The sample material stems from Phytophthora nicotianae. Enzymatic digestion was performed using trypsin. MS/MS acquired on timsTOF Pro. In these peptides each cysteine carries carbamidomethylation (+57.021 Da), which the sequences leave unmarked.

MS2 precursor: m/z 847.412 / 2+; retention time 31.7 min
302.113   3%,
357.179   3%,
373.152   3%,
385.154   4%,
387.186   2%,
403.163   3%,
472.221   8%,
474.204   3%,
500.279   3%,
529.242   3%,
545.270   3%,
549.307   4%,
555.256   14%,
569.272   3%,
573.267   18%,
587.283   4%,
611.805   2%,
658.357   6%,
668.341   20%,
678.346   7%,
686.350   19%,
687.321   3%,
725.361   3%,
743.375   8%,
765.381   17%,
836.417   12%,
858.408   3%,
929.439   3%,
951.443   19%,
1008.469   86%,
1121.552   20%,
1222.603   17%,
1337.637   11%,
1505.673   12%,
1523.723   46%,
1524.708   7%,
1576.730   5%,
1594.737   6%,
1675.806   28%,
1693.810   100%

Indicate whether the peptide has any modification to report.
Modifications to report: none.

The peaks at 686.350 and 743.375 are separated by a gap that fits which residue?
The difference is 57.025, which corresponds to glycine (G), residue mass 57.021.

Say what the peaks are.
y5 = 549.31 | y6 +E = 678.35 | y7 +S = 765.38 | y8 +A = 836.42 | y9 +D = 951.44 | y10 +G = 1008.47 | y11 +I = 1121.55 | y12 +T = 1222.60 | y12^2 = 611.81 | y13 +D = 1337.64 | y14 +W = 1523.72 | y15 +A = 1594.74 | b4 = 472.22 | b5 +T = 573.27 | b6 +I = 686.35 | b7 +G = 743.38 | b8 +D = 858.41 | b9 +A = 929.44 | y15-H2O = 1576.73 | b5-H2O = 555.26 | b6-H2O = 668.34 | b7-H2O = 725.36 | a5 = 545.27 | a6 = 658.36 | p = 1693.81 | internal WD = 302.11 | internal IGDA = 357.18 | internal AWD = 373.15 | internal WDT-H2O = 385.15 | internal DTIG = 387.19 | internal WDT = 403.16

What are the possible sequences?
VAWDTIGDASESAMIK
Estimated confidence: 99%
Runners-up: none found

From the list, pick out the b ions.
b4, b5, b6, b7, b8 and b9.

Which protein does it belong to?
Cation-transporting P-type ATPase N-terminal domain-containing protein (L916_05273, W2JFA5), residues 477 to 492 (other genes whose proteins hold it: 2).